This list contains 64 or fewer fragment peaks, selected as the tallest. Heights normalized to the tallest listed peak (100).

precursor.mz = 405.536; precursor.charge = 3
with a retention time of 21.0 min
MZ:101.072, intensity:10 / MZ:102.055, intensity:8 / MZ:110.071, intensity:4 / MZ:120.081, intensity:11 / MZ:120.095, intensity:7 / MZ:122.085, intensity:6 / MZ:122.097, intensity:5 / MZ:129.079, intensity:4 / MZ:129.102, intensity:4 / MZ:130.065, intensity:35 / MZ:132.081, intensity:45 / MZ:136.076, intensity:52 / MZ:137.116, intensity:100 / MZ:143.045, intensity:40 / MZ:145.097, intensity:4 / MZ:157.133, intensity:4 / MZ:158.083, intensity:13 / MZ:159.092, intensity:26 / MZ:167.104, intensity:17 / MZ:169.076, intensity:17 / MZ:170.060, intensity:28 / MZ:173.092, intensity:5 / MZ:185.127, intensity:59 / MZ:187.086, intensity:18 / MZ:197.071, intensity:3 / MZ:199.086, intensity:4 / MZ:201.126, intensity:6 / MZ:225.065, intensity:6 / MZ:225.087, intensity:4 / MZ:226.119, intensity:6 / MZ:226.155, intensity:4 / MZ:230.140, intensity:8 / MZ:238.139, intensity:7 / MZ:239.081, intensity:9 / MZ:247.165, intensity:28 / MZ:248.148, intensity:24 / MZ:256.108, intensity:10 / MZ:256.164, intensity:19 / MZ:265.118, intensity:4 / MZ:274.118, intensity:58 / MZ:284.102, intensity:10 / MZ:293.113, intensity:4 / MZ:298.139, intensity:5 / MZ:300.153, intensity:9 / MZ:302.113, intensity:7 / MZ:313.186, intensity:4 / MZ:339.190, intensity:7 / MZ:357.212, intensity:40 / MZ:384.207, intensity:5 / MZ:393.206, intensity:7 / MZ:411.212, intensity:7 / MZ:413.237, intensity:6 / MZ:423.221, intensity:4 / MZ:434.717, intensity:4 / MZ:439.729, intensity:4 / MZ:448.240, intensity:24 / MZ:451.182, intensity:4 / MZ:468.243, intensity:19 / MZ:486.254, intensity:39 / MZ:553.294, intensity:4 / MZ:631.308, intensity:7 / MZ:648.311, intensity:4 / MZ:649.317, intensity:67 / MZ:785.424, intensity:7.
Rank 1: DWQK[Label:13C(6)15N(2)]YETAR[Label:13C(6)15N(4)] (very strong, 99%)
Elemental formula: C41[13C]12H77N9[15N]6O17
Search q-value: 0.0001
Assigned peaks: immonium Q (101.072); immonium E (102.055); immonium Y (136.076); internal TA-CO (145.097); immonium W (159.092); internal TA (173.092); y1 (185.127); y2 (256.164); internal YE-CO (265.118); a2 (274.118); b2-H2O (284.102); internal YE (293.113); b2 (302.113); y3 (357.212); y6-H2O++ (384.207); y7-H2O++ (448.240); y4-H2O (468.243); y4 (486.254); y5-H2O (631.308); y5 (649.317); y6 (785.424)

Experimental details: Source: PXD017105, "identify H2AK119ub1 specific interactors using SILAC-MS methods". Sample origin: Homo sapiens. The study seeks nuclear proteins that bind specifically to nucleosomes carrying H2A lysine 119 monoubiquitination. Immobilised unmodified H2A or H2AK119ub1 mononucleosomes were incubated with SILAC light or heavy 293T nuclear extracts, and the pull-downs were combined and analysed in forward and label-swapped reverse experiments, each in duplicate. Sample details: strain: HEK293T; material: nuclear extract pull-down; extract: mononucleosome pull-down, in-gel digest; bait: H2AK119ub1 mononucleosome and unmodified H2A mononucleosome mixed. Proteins were proteolysed with trypsin. Acquired on Q Exactive with HCD.